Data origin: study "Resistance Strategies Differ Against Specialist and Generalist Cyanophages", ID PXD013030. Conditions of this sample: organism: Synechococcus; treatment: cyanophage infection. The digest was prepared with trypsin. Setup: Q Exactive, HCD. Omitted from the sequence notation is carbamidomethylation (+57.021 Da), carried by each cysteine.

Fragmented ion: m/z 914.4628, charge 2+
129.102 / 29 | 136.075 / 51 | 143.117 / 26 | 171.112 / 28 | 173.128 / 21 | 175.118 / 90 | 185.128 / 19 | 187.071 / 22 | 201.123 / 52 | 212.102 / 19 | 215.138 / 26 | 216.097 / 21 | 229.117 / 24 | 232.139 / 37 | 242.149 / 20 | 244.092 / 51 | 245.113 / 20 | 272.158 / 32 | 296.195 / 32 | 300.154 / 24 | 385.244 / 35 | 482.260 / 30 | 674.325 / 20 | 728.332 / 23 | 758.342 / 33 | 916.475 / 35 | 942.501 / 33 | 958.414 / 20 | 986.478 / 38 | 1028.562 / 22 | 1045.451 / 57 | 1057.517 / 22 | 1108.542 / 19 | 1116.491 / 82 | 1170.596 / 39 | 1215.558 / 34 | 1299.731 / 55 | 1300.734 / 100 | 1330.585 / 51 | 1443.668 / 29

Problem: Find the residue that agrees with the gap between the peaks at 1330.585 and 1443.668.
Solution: The step is 113.083; leucine or isoleucine (L/I) has residue mass 113.084 and matches it.

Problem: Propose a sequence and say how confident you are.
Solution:
1) ISLALDVASTEFYADGR: high, 99%

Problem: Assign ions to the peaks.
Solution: y1 (175.12), y2 (232.14), y6 (728.33), y8 (958.41), y9 (1045.45), y10 (1116.49), y11 (1215.56), y12 (1330.59), y13 (1443.67), b2 (201.12), b4 (385.24), b3-H2O (296.20), a2 (173.13), internal VA-CO (143.12), internal VA (171.11), internal LA (185.13), internal AD (187.07), internal LD (229.12), internal ADG (244.09), internal SLA (272.16), internal ALD (300.15), imm. Y (136.08)

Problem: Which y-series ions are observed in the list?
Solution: y1, y2, y6, y8, y9, y10, y11, y12 and y13.

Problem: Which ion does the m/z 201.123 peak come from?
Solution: Peak m/z 201.123 -> b2: the first 2 residues (IS), charge 1+.

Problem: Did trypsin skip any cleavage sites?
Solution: It has none.